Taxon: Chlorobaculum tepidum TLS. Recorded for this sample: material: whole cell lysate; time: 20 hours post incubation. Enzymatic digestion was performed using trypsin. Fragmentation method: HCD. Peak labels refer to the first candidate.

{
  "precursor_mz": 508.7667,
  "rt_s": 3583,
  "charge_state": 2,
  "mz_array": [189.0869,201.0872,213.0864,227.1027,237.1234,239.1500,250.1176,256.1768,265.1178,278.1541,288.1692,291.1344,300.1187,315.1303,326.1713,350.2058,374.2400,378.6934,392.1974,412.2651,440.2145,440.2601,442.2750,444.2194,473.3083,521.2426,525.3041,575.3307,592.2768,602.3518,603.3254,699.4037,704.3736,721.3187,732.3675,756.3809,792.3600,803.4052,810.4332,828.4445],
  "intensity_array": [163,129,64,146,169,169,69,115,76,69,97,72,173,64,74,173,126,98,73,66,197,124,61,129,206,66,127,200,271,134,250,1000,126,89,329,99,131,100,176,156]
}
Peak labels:
m/z 374.2400: y3
m/z 473.3083: y4
m/z 602.3518: y5
m/z 699.4037: y6
m/z 350.2058: y6++
m/z 828.4445: y7
m/z 189.0869: b2
m/z 810.4332: y7-H2O
m/z 300.1187: b3-H2O
m/z 326.1713: internal-PEV
m/z 440.2145: internal-PEVN
Possible sequences:
  STEPEVNLK | confident, 99%
Precursor error: +0.3 ppm
Matched intensity: 42%
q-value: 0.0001
From protein: Phosphoribosylformylglycinamidine synthase subunit PurL (purL, Q8KD17)
Precursor neutral mass: 1015.519 Da